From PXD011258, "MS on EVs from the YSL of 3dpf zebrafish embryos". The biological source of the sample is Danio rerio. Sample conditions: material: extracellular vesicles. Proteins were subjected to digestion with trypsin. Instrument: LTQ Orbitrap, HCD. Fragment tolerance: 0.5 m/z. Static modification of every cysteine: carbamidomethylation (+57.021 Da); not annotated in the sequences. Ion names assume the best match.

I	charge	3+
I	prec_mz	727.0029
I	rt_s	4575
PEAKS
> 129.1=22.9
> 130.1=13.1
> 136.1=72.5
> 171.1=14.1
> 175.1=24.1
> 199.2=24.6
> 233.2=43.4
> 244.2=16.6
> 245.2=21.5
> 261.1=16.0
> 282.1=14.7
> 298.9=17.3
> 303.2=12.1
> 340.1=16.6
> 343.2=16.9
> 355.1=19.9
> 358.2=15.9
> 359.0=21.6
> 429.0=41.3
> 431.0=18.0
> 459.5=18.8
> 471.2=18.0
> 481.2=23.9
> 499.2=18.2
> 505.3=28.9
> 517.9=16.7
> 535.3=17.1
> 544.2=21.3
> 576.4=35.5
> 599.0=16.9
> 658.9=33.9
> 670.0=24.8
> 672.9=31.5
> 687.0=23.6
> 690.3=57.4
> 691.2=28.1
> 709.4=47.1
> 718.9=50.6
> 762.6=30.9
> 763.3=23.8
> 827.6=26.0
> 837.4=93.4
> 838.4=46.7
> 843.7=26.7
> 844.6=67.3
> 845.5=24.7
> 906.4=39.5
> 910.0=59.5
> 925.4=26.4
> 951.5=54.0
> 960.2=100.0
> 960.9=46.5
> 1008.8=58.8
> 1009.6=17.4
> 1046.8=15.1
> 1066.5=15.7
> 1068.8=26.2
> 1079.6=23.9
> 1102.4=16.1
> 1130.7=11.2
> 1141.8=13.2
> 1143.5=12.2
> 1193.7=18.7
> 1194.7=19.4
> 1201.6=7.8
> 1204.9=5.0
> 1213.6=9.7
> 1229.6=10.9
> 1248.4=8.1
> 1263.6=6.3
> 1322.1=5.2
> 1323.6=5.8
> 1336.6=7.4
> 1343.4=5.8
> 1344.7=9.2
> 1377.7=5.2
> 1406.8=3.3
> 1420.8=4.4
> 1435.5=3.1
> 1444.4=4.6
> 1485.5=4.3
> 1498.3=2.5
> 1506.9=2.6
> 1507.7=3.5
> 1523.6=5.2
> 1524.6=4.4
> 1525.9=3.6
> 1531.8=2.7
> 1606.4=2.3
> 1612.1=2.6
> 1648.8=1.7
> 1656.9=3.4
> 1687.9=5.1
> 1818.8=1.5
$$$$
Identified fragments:
- 960.2: y15^2+
- 837.4: y6
- 136.1: immonium Y
- 1008.8: y16^2+
- 690.3: y5
- 718.9: y11^2+
- 838.4: y6 M+1
- 233.2: a2
- 576.4: y4
- 672.9: y16^3+
- 762.6: y12^2+
- 691.2: y5 M+1
- 843.7: y13^2+
- 175.1: y1
- 1193.7: y9
- 261.1: b2
- 303.2: y2
- 1229.6: b10
- 1523.6: y12
- 1524.6: y12 M+1
Assignment: YPTMYSDKDQIFNCIQR
Posterior probability: 99%
Formula: C95H143N25O30S2
Theoretical neutral mass: 2177.9874 Da
Precursor mass error: -0.2 ppm
Cleavages seen: 12 of 16
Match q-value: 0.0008
Organism: Danio rerio
Precursor neutral mass: 2177.987 Da
Residues the ladder does not order: T3-M4, D7-K8, D9-Q10, C14-I15